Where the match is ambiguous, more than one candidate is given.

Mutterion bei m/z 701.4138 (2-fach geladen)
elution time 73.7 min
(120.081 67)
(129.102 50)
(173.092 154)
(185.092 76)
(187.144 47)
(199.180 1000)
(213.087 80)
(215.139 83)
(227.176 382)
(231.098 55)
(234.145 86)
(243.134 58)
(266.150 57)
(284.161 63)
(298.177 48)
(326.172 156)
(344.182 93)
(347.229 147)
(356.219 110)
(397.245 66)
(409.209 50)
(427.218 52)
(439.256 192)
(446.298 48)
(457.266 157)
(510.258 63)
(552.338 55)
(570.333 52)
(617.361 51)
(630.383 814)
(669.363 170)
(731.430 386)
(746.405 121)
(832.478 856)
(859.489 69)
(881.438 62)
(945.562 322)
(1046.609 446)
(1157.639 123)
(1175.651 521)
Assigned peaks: 234.145 [y2+ +SK] | 347.229 [y3+ +L] | 446.298 [y4+ +V] | 630.383 [y6+ +PS] | 731.430 [y7+ +T] | 832.478 [y8+ +T] | 945.562 [y9+ +L] | 1046.609 [y10+ +T] | 1175.651 [y11+ +E] | 227.176 [b2+ +LI] | 356.219 [b3+ +E] | 457.266 [b4+ +T] | 129.102 [y1-H2O+] | 1157.639 [y11-H2O+] | 439.256 [b4-H2O+] | 552.338 [b5-H2O+] | 199.180 [a2+] | 185.092 [int PS] | 187.144 [int TL-CO] | 213.087 [int ET-H2O] | 215.139 [int TL] | 231.098 [int ET] | 243.134 [int IE] | 266.150 [int PSV-H2O] | 284.161 [int PSV] | 326.172 [int IET-H2O] | 344.182 [int IET] | 397.245 [int PSVL]
Interpretation: LIETLTTPSVLSK
Chance of being right: 0.99
Close rivals: nothing close
Matched intensity: 87%
Bonds covered: 9 of 12
Neutral mass: 1400.813 Da
Residues whose order the peaks leave open: P8-S9, S12-K13

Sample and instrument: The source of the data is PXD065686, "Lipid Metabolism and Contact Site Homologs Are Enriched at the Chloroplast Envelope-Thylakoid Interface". The sample was taken from Lathyrus oleraceus. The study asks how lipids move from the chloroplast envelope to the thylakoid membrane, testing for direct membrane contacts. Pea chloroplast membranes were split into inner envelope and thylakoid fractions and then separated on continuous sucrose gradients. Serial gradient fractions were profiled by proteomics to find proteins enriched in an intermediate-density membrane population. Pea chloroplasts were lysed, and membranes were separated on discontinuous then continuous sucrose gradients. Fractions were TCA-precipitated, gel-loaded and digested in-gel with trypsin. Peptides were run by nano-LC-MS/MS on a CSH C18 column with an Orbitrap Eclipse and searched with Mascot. The sample: material: chloroplast membrane fraction; extract: sucrose gradient membrane fraction, in-gel tryptic digest. For digestion, trypsin was used. Data were collected on Orbitrap Eclipse.